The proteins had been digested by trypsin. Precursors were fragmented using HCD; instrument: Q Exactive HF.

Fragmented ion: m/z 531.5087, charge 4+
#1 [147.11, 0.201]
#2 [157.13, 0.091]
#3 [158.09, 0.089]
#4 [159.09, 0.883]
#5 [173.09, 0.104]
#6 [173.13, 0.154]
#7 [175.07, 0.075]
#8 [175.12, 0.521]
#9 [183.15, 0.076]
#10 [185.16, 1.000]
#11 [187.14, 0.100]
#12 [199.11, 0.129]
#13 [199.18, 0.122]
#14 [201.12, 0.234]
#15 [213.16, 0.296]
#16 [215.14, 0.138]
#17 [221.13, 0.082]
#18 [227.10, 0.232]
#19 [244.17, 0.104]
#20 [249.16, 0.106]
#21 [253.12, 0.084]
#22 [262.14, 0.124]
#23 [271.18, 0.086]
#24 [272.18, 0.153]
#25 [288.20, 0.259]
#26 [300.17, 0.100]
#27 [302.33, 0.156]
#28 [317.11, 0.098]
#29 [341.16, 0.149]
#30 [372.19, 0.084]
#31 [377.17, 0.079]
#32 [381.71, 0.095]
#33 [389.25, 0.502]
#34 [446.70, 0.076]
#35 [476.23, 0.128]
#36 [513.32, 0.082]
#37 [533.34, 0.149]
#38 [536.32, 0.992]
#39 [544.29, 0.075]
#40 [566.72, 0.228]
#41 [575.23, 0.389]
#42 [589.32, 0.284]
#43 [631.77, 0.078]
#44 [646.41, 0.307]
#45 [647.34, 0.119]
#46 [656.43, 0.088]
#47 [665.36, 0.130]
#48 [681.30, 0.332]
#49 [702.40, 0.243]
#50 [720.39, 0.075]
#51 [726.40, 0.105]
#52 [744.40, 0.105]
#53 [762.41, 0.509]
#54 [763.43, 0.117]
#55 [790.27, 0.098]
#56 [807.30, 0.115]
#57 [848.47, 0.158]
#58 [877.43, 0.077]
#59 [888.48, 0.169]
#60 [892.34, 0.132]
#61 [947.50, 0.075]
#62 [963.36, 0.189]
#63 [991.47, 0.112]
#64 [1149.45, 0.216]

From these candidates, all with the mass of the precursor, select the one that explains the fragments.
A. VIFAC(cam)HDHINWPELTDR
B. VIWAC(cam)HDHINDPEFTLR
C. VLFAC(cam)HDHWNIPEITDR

B, i.e. VIWAC(cam)HDHINDPEFTLR. b and y ions that find a matching peak: 2 for A, 10 for B and 2 for C.

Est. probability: 99%
Annotated peaks: 158.09 (y1-17) | 159.09 (imm. W) | 175.12 (y1) | 185.16 (a2) | 187.14 (internal-TL-28) | 199.11 (internal-PE-28) | 213.16 (b2) | 215.14 (internal-TL) | 227.10 (internal-PE) | 271.18 (y2-17) | 272.18 (internal-IW-28) | 288.20 (y2) | 300.17 (internal-IW) | 381.71 (y6(2+)) | 389.25 (y3) | 536.32 (y4) | 665.36 (y5) | 681.30 (b11(2+)) | 744.40 (y6-18) | 762.41 (y6) | 877.43 (y7)
Likely also present: ATWLIVDDK (2+, m/z 530.79): 147.11 (y1) | 173.09 (b2) | 262.14 (y2) | 377.17 (y3) | 589.32 (y5) | 702.40 (y6) | 888.48 (y7)